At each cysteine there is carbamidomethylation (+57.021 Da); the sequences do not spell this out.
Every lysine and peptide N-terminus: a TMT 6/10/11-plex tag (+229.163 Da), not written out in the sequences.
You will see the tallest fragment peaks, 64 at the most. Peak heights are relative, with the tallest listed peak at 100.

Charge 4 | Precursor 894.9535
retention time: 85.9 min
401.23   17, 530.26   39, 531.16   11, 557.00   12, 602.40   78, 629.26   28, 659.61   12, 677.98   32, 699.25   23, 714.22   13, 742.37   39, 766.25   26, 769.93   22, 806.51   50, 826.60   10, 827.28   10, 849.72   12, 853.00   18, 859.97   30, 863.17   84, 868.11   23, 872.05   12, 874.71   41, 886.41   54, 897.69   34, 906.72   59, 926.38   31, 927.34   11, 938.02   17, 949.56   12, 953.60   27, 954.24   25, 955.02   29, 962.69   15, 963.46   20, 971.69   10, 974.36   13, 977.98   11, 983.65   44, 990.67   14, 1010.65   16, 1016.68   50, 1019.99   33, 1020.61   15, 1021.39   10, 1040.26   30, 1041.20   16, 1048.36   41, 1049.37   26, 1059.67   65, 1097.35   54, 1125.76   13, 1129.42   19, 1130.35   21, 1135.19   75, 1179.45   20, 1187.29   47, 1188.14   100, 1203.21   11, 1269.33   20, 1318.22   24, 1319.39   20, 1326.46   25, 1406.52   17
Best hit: NQLEIERLEEQLSINGYDYNCHVELIR 99%
Elemental formula: C152[13C]4H247N42[15N]O51S; Mass error: -0.9 ppm; Backbone bonds with an ion: 20 of 26; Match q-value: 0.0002; Protein match: Spliceosome associated factor 3, U4/U6 recycling protein (Sart3, Q9JLI8); Organism: Mus musculus; Neutral mass: 3575.785 Da
Peak identities:
401.23	y3
530.26	y4
629.26	y5
766.25	y6
926.38	y7
1040.26	y8
602.40	y9^2+
769.93	y12^2+
714.22	b4
557.00	b7^2+
677.98	b9^2+
742.37	b10^2+
806.51	b11^2+
863.17	b12^2+
906.72	b13^2+
963.46	b14^2+
1019.99	b15^2+
1048.36	b16^2+
1130.35	b17^2+
1187.29	b18^2+
1269.33	b19^2+
1326.46	b20^2+
1406.52	b21^2+
1016.68	b23^3+
1059.67	b24^3+
1097.35	b25^3+
1135.19	b26^3+
827.28	b5 or y13^2+
983.65	y16^2+ or b22^3+
531.16	y4 isotope
927.34	y7 isotope
1041.20	y8 isotope

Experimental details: Taxonomy: Mus musculus. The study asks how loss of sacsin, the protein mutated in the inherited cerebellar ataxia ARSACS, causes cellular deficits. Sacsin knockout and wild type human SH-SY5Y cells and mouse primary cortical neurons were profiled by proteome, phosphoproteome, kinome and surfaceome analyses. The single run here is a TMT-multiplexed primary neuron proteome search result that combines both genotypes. Cleaved with trypsin. Method used for fragmentation: CID. MS2 resolution: low (0.5 m/z tolerance).